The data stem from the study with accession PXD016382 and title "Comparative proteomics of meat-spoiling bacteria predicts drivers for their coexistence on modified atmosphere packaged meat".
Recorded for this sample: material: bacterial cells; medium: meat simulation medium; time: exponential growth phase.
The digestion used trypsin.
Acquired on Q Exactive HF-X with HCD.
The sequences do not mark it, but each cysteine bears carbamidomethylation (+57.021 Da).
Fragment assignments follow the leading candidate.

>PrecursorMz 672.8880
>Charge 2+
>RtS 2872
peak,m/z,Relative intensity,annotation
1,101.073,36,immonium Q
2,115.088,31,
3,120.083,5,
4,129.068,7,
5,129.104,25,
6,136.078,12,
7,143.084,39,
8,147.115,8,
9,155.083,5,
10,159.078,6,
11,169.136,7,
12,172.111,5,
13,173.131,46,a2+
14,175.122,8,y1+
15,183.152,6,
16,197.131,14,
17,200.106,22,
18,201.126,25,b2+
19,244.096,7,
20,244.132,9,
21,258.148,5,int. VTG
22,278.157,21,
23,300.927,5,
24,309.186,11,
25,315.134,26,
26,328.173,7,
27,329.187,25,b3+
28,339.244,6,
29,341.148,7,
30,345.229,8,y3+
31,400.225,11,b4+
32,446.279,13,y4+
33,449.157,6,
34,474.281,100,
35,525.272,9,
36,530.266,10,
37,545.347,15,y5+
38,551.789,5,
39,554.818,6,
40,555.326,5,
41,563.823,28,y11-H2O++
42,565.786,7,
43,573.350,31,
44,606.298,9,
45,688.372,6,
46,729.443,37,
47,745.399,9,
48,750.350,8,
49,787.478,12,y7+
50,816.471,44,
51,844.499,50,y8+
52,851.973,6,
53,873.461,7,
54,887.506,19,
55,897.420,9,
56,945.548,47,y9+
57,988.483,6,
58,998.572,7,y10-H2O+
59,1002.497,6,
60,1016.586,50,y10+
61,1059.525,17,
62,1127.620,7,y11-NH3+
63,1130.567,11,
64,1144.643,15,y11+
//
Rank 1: SLQATGLEVTGIR (99%)
Modified residues: none; Formula: C57H101N17O20; Theoretical neutral mass: 1343.7409 Da; Precursor mass error: +15.3 ppm; Explained intensity: 38%; Backbone bonds with an ion: 9 of 12; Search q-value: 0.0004; Source protein: Small ribosomal subunit protein uS11 (rpsK, A0A2R7ZU41); Residues: 99-111; Protein's organism: Carnobacterium divergens; Neutral mass: 1343.761 Da; Residues whose order the peaks leave open: S1-L2, L7-E8, G11-I12
Probably mixed in: AAGDPIKGYEGAASGVVPVMK/3 at m/z 673.03, with 143.084 b2+; 147.115 y1+; 200.106 b3+; 278.157 y2+; 315.134 b4+; 474.281 y4+; 525.272 b6+; 573.350 y5+; 729.443 y7+; 816.471 y8+; 873.461 b9+; 1002.497 b10+; 1059.525 b11+; 1130.567 b12+